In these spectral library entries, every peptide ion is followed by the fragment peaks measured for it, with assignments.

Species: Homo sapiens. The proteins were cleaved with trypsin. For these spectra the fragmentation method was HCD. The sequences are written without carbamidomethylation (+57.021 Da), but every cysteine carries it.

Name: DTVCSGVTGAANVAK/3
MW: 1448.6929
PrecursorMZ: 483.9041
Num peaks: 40
101.072 22 int(GA-CO)
110.072 29
117.102 25
120.081 24
126.056 20
129.066 34 int(GA)
129.102 87 y1-H2O
130.086 22 y1-NH3
131.081 19 int(TG-CO)
133.043 36 imm. C(cam)
136.076 45
144.066 67
147.113 50 y1
157.060 22
159.076 51 int(TG)
169.097 12
175.119 25
183.113 26
186.087 51 int(AN)
189.087 82 a2
199.071 43 b2-H2O
201.123 20 y2-NH3
217.081 46 b2
218.150 57 y2
248.069 20 int(CS)
285.155 28 int(ANV)
287.080 13 int(CSG-H2O)
298.139 46 b3-H2O
305.092 39 int(CSG)
317.218 28 y3
368.195 22
376.163 23
396.188 36
413.213 24
415.191 12
431.262 29 y4
502.299 64 y5
573.336 45 y6
630.354 100 y7
731.404 37 y8
Confidence in the match: high